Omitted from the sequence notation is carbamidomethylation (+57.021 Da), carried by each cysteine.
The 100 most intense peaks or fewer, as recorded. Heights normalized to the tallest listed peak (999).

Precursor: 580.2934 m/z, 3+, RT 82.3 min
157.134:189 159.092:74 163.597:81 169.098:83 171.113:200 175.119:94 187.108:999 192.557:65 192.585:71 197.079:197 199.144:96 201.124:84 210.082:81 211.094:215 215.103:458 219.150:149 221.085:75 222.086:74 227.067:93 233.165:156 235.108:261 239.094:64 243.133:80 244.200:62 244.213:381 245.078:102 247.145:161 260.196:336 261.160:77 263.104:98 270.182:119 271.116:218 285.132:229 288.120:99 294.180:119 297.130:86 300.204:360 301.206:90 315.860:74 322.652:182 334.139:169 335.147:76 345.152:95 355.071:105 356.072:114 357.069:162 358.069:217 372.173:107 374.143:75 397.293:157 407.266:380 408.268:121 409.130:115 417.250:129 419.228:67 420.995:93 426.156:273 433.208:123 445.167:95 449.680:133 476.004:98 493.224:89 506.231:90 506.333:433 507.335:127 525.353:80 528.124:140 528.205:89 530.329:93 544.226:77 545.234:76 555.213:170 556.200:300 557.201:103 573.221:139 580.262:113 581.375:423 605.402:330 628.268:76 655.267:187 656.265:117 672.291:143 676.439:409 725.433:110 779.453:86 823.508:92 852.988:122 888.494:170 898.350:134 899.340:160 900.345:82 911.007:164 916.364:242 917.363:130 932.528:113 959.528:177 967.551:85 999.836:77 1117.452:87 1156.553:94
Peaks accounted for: {"260.196": "y2", "407.266": "y3", "506.333": "y4", "605.402": "y5", "676.439": "y6", "823.508": "y7", "426.156": "b3", "573.221": "b4", "672.291": "b5", "916.364": "b7", "409.130": "b3-NH3", "555.213": "b4-H2O", "556.200": "b4-NH3", "655.267": "b5-NH3", "898.350": "b7-H2O", "899.340": "b7-NH3", "449.680": "b7-H2O^2", "270.182": "int. AVV", "334.139": "int. DFA", "417.250": "int. FAVV", "433.208": "int. DFAV", "445.167": "int. CHF", "408.268": "y3 iso1", "507.335": "y4 iso1", "557.201": "b4-NH3 iso1", "656.265": "b5-NH3 iso1", "900.345": "b7-NH3 iso1", "917.363": "b7 iso1"}
Peptide candidates:
* QCHFVEDFAVVFLK - very strong
Calculated monoisotopic mass: 1737.8549 Da | Intensity explained: 34% | Backbone bonds with an ion: 9 of 13 | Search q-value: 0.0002 | Neutral mass: 1737.858 Da

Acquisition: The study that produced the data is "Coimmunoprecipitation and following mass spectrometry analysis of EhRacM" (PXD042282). This one is from Entamoeba histolytica HM-1:IMSS. Recorded for this sample: strain: HM-1:IMSS; material: trophozoites; genotype: HA-EhRacM overexpression; treatment: DSP crosslinking; medium: BIS medium; extract: anti-HA co-immunoprecipitation eluate. Protease: trypsin. These spectra were measured on Orbitrap Fusion Lumos.